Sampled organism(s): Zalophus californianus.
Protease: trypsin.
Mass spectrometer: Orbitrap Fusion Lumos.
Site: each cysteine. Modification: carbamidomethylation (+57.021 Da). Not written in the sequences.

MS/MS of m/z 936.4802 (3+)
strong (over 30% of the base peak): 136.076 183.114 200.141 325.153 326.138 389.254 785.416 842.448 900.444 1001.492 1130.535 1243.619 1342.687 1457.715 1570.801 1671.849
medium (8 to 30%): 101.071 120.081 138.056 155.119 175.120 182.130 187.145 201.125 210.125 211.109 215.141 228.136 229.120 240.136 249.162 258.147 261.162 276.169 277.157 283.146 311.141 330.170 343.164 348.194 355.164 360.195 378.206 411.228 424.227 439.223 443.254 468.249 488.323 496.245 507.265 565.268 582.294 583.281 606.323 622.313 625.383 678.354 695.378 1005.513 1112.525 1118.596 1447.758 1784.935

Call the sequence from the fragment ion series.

The precursor's neutral mass is 2806.419 Da, given m/z 936.4802 and charge 3+.

The y ladder begins at 19.018 (water plus a proton) and is read from the C-terminus:
y1 175.120: +156.102 = R
y2 276.169: +101.049 = T
y3 389.254: +113.085 = L/I
y4 488.323: +99.069 = V
y5 625.383: +137.060 = H
y6 785.416: +160.033 = C(+57.02)
y7 900.444: +115.028 = D
y8 1001.492: +101.048 = T
y9 1130.535: +129.043 = E
y10 1243.619: +113.084 = L/I
y11 1342.687: +99.068 = V
y12 1457.715: +115.028 = D
y13 1570.801: +113.086 = L/I
y14 1671.849: +101.048 = T
y15 1784.935: +113.086 = L/I
Last y ion to whole peptide (MH+): 1022.49 = residues not identified by this step

We read the b series from the N-terminus, starting from a proton (1.007):
b2 228.136: +227.129 = perhaps A + R, or L/I + N, or Q + V (order unknown)
b3 343.164: +115.028 = D

The complement of y 1784.935 lies 680.33 from b 343.164: residues not identified by this step

Sequence with mass gaps: <gap 227.129>D<gap 680.33>LTLDVLETDCHVLTR. L = Leu or Ile.

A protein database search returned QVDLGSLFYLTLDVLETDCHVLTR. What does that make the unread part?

The gap of 227.129 is QV, calculated 227.127.
The gap of 680.33 is LGSLFY, calculated 680.353.
The whole peptide comes to 2806.421 Da, against 2806.419 measured.

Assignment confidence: 0.99
Explained peaks: 175.120 is y1, 276.169 is y2, 389.254 is y3, 488.323 is y4, 625.383 is y5, 785.416 is y6, 900.444 is y7, 1001.492 is y8, 1130.535 is y9, 1243.619 is y10, 622.313 is y10 2+, 1342.687 is y11, 1457.715 is y12, 1570.801 is y13, 1671.849 is y14, 1784.935 is y15, 228.136 is b2, 343.164 is b3, 1112.525 is y9-H2O, 210.125 is b2-H2O, 211.109 is b2-NH3, 325.153 is b3-H2O, 326.138 is b3-NH3, 439.223 is b4-NH3, 496.245 is b5-NH3, 582.294 is b6-H2O, 583.281 is b6-NH3, 695.378 is b7-H2O, 842.448 is b8-H2O, 1005.513 is b9-H2O, 1118.596 is b10-H2O, 1447.758 is b13-H2O, 101.071 is a1, 200.141 is a2, 183.114 is internal SL-H2O, 187.145 is internal LT-CO, 201.125 is internal SL, 215.141 is internal LT, 229.120 is internal DL, 240.136 is internal LGS-H2O, 249.162 is internal YL-CO, 258.147 is internal LGS, 261.162 is internal LF, 277.157 is internal YL, 283.146 is internal FY-CO, 311.141 is internal FY, 330.170 is internal TLD, 348.194 is internal SLF, 360.195 is internal YLT-H2O, 378.206 is internal YLT, 424.227 is internal LFY, 443.254 is internal LTLD, 120.081 is Imm-F, 136.076 is Imm-Y